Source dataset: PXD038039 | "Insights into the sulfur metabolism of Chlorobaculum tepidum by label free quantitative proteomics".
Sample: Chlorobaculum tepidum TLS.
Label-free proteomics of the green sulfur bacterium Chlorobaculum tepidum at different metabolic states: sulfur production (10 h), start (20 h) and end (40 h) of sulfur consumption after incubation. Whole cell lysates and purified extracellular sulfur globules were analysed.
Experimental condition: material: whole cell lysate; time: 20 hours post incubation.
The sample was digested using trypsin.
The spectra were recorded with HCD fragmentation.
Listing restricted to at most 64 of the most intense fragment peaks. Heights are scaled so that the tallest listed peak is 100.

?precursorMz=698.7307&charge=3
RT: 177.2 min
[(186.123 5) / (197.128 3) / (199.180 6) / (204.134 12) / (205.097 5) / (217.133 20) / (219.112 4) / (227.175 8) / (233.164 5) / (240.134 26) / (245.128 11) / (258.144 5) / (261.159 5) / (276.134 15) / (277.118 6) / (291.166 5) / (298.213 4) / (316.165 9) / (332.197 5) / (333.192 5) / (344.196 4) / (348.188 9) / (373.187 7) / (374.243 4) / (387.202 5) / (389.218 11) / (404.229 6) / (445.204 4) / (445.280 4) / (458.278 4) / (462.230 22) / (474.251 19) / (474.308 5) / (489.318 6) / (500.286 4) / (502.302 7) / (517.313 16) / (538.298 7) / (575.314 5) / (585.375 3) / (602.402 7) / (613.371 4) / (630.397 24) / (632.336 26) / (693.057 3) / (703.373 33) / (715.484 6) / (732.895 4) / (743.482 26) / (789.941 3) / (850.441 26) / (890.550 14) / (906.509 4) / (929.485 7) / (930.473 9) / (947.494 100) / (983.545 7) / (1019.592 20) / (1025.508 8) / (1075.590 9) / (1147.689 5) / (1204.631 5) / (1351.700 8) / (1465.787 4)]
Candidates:
* KGFALLLFEKPFAGINGSGK, probability 0.99
Mods: none; Formula: C100H156N24O25; Cleavages seen: 18 of 19; Protein: Glutamine synthetase (glnA, Q8KCK4)
Assigned peaks: y2 = 204.134, y3 = 291.166, y4 = 348.188, y5 = 462.230, y6 = 575.314, y7 = 632.336, y8 = 703.373, y9 = 850.441, y10 = 947.494, y10^2 = 474.251, y11 = 1075.590, y11^2 = 538.298, y12 = 1204.631, y13 = 1351.700, y14^2 = 732.895, y19^2 = 983.545, b2 = 186.123, b3 = 333.192, b4 = 404.229, b5 = 517.313, b6 = 630.397, b7 = 743.482, b8 = 890.550, b9 = 1019.592, b10 = 1147.689, y5-NH3 = 445.204, y10-H2O = 929.485, y10-NH3 = 930.473, b3-NH3 = 316.165, b4-NH3 = 387.202, b5-NH3 = 500.286, b6-NH3 = 613.371, a5 = 489.318, a6 = 602.402, a7 = 715.484, precursor-NH3^3 = 693.057, int LL-CO = 199.180, int GF = 205.097, int PF-CO = 217.133, int FA = 219.112, int LL = 227.175, int LF-CO = 233.164, int EK-H2O = 240.134, int PF = 245.128, int EK = 258.144, int LF = 261.159, int GFA = 276.134, int FE = 277.118, int ALL = 298.213, int FAL = 332.197, int PFAG = 373.187, int LLF = 374.243, int GFAL = 389.218, int FALL = 445.280